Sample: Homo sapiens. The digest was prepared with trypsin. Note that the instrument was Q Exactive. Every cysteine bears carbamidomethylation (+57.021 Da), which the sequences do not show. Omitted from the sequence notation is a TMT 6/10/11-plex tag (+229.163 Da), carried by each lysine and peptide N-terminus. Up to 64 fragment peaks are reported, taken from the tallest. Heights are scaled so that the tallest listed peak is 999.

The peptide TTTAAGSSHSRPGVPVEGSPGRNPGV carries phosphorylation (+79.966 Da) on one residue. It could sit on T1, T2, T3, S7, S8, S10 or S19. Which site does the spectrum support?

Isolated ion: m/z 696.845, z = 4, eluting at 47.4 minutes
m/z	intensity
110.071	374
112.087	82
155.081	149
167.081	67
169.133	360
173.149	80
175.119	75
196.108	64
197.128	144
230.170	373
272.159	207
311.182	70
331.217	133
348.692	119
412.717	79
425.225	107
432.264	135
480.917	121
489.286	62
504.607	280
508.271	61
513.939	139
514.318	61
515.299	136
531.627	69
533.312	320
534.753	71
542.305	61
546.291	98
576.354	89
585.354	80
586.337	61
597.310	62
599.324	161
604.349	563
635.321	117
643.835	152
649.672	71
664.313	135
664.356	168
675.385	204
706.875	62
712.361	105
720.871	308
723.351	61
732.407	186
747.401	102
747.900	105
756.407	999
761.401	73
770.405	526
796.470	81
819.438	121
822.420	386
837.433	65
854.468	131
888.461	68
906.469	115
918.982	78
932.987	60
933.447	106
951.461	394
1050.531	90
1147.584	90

The modification is placed on S19, which gives TTTAAGSSHSRPGVPVEGS(+79.97)PGRNPGV. With the modification on S19 there is a fit to b11++ at 643.835, b13++ at 720.871 and b14++ at 770.405; with it on S10 there is not. The ion evidence from b11++ at 643.835, b13++ at 720.871 and b14++ at 770.405 matches a modified S19 and not a modification on S8. Modification at S19 explains b11++ at 643.835, b13++ at 720.871 and b14++ at 770.405; modification at S7 does not.

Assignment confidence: 0.99
Annotation: 110.071 = imm. H, 112.087 = imm. R-NH3, 155.081 = internal PG, 169.133 = internal VP-CO, 197.128 = internal VP, 230.170 = tag ion, 272.159 = y3, 311.182 = internal RPG, 331.217 = b1, 348.692 = y7++, 425.225 = internal PGRN, 432.264 = b2, 480.917 = b13+++, 513.939 = b14+++, 515.299 = b3-H2O, 533.312 = b3, 542.305 = y5, 546.291 = b15+++, 576.354 = a4, 586.337 = b4-H2O, 599.324 = y6, 604.349 = b4, 635.321 = b11-NH3++, 643.835 = b11++, 675.385 = b5, 712.361 = b13-NH3++, 720.871 = b13++, 732.407 = b6, 761.401 = b14-H2O++, 770.405 = b14++, 819.438 = b7, 822.420 = y9-H3PO4, 888.461 = b8-H2O, 906.469 = b8, 932.987 = b17++, 951.461 = y10-H3PO4, 1050.531 = y11-H3PO4, 1147.584 = y12-H3PO4